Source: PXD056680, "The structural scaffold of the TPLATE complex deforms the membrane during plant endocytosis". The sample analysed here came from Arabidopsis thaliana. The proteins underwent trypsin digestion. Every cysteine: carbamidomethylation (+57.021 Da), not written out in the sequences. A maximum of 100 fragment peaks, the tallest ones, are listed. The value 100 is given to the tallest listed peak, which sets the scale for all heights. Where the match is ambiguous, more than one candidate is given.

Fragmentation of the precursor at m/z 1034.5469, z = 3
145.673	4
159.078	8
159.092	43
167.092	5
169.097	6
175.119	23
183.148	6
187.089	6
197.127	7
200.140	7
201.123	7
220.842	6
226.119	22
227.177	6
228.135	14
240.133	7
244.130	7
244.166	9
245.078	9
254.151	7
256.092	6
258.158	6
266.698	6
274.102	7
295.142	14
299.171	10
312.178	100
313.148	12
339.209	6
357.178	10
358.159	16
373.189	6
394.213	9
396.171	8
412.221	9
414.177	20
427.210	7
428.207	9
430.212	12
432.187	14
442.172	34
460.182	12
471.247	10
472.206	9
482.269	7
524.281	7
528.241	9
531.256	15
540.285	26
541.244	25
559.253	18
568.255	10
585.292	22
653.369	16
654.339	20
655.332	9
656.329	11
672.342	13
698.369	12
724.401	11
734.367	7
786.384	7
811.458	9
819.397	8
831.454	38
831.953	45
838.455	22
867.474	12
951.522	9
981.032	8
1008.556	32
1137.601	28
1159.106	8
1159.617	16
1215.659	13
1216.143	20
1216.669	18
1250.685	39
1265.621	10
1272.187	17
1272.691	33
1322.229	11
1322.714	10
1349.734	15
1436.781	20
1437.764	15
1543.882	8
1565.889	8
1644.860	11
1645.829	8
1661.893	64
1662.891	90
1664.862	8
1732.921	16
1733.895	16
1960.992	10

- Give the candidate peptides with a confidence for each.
  EGSWVLLDELNLAPQSVLEGLNAILDHR
How sure: very high, 99%

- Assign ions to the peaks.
  159.08 [a2] | 159.09 [imm(W)] | 169.10 [internal AP] | 175.12 [y1] | 200.14 [internal LN-CO] | 226.12 [internal PQ] | 227.18 [internal LL] | 228.14 [internal LN] | 245.08 [internal DE] | 256.09 [b3-H2O] | 274.10 [b3] | 295.14 [internal PQS-H2O] | 299.17 [internal NLA] | 312.18 [y2] | 313.15 [internal PQS] | 357.18 [internal ELN] | 358.16 [internal LDE] | 373.19 [internal SWV] | 412.22 [internal PQSV] | 427.21 [y3] | 432.19 [a4] | 442.17 [b4-H2O] | 460.18 [b4] | 471.25 [internal LLDE] | 472.21 [internal DELN] | 531.26 [a5] | 540.29 [y4] | 541.24 [b5-H2O] | 559.25 [b5] | 653.37 [y5] | 672.34 [b6] | 724.40 [y6] | 831.45 [y15++] | 831.95 [y15++ iso1] | 838.46 [y7] | 951.52 [y8] | 1008.56 [y9] | 1137.60 [y10] | 1159.11 [y21++] | 1159.62 [y21++ iso1] | 1215.66 [y22++] | 1250.69 [y11] | 1272.19 [y23++] | 1272.69 [y23++ iso1] | 1349.73 [y12] | 1436.78 [y13] | 1644.86 [y15-NH3] | 1661.89 [y15] | 1662.89 [y15 iso1] | 1732.92 [y16]

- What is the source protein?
  Midasin (MDN1, A0A1P8AUY4), residues 1849 to 1876 (not unique: other genes encoding it, 4).